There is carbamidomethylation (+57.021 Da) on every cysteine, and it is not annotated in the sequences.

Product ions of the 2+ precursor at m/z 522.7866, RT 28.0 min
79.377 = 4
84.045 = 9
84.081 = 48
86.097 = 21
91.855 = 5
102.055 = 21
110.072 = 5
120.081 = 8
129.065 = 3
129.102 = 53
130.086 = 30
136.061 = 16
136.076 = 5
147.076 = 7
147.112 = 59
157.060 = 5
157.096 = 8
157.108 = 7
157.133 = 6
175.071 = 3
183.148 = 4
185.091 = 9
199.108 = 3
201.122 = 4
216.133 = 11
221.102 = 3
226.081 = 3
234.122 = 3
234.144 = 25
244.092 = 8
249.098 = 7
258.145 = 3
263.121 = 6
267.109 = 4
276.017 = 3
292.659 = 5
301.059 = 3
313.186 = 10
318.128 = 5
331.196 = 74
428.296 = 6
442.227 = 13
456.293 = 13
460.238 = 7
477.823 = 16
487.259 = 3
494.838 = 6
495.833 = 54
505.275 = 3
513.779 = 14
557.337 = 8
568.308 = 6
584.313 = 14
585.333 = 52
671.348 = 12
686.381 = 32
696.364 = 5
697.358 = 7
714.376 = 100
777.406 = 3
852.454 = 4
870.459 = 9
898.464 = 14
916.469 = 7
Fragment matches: y1 (147.112), y2 (234.144), y3 (331.196), y4 (460.238), b4 (456.293), b5 (585.333), b6 (714.376), b8 (898.464), y1-H2O (129.102), y1-NH3 (130.086), y2-H2O (216.133), y3-H2O (313.186), y4-H2O (442.227), y8-H2O (870.459), b5-NH3 (568.308), b6-H2O (696.364), a4 (428.296), a5 (557.337), a6 (686.381), p-H2O^2+ (513.779), int PS-CO (157.096), int PS (185.091), int IS (201.122), imm. E-H2O (84.045), imm. K-NH3 (84.081), imm. L/I (86.097), imm. E (102.055)
Candidate: RISVEEPSK 99%
Modifications: none | Molecular formula: C44H77N13O16 | Calculated monoisotopic mass: 1043.5611 Da | Precursor error: -2.4 ppm | Share of listed intensity explained: 72% | Backbone bonds with an ion: 5 of 8

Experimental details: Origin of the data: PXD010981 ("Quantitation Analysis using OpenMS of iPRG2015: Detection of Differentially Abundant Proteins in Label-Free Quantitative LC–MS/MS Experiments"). Species: Saccharomyces cerevisiae. Recorded for this sample: strain: S288c (ATCC 204508); material: tryptic digest of whole cells with spiked-in protein digests; spike-in mixture: sample 1. Enzyme: trypsin. For these measurements the instrument was Q Exactive and fragmentation was done by HCD.